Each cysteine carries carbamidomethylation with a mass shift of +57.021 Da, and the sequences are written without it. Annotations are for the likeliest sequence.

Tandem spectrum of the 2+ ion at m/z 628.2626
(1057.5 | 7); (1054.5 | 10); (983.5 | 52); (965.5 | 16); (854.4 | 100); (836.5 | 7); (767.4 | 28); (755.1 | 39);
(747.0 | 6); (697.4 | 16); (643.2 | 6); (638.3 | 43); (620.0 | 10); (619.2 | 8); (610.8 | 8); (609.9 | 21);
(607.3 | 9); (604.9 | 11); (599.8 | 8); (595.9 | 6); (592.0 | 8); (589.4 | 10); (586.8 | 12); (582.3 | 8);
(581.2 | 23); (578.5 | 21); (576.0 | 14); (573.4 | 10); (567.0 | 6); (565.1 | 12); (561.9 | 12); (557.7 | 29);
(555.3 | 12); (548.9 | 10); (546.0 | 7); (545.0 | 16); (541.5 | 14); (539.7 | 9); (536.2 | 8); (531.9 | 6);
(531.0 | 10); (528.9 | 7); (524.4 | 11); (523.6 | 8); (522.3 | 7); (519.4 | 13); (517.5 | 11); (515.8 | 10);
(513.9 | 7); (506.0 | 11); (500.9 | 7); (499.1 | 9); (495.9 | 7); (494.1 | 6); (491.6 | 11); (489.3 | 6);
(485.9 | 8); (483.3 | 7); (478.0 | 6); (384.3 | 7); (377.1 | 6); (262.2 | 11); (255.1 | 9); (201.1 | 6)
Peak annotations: {"y2 +SR": 262.2, "y3 +D": 377.1, "y4 +F": 524.4, "y5 +G": 581.2, "y6 +G": 638.3, "y7 +E": 767.4, "y8 +S": 854.4, "y9 +E": 983.5, "y10 +A": 1054.5, "y12²⁺ +GS": 599.8, "b6": 489.3, "y8-H2O": 836.5, "y9-H2O": 965.5, "y9-H2O²⁺": 483.3, "b4-H2O": 255.1, "parent-H2O²⁺": 619.2, "y5 isotope": 582.3}
Assignment: GGSAESEGGFDSR, very high
Mods: none; Formula: C49H74N16O23; Calculated mass: 1254.5113 Da; Bonds covered: 10 of 12; Observed mass: 1254.511 Da

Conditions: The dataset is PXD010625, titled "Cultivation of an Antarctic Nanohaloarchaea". Peptides were generated by digestion with trypsin. MS instrument: Orbitrap Fusion Lumos. Fragments were measured at unit resolution, so match them within 0.5 m/z.